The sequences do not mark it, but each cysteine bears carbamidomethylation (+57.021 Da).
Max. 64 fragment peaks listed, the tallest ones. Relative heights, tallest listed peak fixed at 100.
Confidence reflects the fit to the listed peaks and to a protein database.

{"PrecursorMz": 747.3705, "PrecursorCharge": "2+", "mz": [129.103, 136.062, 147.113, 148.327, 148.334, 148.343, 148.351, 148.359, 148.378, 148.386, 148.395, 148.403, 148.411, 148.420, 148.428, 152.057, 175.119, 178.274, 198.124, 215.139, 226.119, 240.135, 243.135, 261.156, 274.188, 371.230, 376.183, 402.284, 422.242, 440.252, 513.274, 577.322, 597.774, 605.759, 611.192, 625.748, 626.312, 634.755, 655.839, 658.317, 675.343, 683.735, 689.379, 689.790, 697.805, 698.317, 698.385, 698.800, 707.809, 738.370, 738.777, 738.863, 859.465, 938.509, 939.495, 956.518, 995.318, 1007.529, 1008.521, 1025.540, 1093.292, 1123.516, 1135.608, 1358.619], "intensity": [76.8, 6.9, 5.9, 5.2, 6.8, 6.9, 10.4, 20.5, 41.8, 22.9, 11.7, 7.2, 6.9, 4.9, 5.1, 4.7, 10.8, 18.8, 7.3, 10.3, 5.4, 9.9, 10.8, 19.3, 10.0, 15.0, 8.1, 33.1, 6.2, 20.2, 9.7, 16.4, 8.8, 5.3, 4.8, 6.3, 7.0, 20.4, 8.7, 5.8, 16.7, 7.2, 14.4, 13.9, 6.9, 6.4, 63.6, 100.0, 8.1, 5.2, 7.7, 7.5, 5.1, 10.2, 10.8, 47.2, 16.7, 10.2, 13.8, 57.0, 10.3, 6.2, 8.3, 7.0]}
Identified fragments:
y1-H2O	129.10
y1	147.11
a2	215.14
b2	243.14
y2	261.16
b3	371.23
y3	376.18
b4-H3PO4	440.25
y10-H3PO4^2+	513.27
y11-H3PO4^2+	577.32
y11^2+	626.31
y6-NH3	658.32
y6	675.34
prec-H3PO4^2+	698.39
prec-H2O^2+	738.37
prec-NH3^2+	738.86
y8	859.47
y9-H2O	938.51
y9-NH3	939.50
y9	956.52
y10-H3PO4	1025.54
y10	1123.52
b11-H3PO4	1135.61
Putative peptide: LEKS(ph)PLAGNKDNK
Match probability: 99%
Precursor error: -1.5 ppm
Share of listed intensity explained: 45%
Observed mass: 1492.726 Da

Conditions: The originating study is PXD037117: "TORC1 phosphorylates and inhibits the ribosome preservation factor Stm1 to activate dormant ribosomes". The study's record names Saccharomyces cerevisiae and Homo sapiens. Conditions of this sample: extract: phosphopeptides (Fe(III)-IMAC enrichment). Source instrument: Orbitrap Fusion Lumos.